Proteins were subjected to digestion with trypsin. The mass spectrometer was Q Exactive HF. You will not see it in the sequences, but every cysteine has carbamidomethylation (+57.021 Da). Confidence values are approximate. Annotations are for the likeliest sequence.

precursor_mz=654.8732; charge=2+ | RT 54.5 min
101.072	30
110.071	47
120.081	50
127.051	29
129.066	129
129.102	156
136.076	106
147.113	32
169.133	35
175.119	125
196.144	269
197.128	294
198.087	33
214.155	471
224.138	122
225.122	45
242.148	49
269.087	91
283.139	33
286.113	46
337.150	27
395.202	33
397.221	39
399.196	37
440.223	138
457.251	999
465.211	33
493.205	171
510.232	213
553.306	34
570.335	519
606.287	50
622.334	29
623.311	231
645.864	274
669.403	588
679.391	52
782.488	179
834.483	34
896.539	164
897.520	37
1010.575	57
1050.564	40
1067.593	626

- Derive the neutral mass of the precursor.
  The calculation (m/z − 1.00728) × 2 returns 1307.732 Da.

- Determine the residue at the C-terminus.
  R, arginine.

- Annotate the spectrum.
  175.119 y1 +R | 457.251 y5 | 570.335 y6 +I | 669.403 y7 +V | 782.488 y8 +L | 896.539 y9 +N | 1010.575 y10 +N | 1067.593 y11 +G | 242.148 b2 +QI | 440.223 y5-NH3 | 553.306 y6-NH3 | 1050.564 y11-NH3 | 224.138 b2-H2O | 225.122 b2-NH3 | 395.202 b4-H2O | 510.232 b5-NH3 | 622.334 b6-H2O | 623.311 b6-NH3 | 834.483 b8-H2O | 101.072 a1 | 214.155 a2 | 645.864 prec-H2O 2+ | 129.066 int(GA) | 283.139 int(PGGA) | 286.113 int(GNN) | 399.196 int(IGNN)

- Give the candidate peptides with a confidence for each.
  QIGNNLVIPGGAR
ID confidence: secure
Not ruled out: none

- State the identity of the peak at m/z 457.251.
  The identity of the m/z 457.251 peak is y5: the last 5 residues (PGGAR), charge 1+.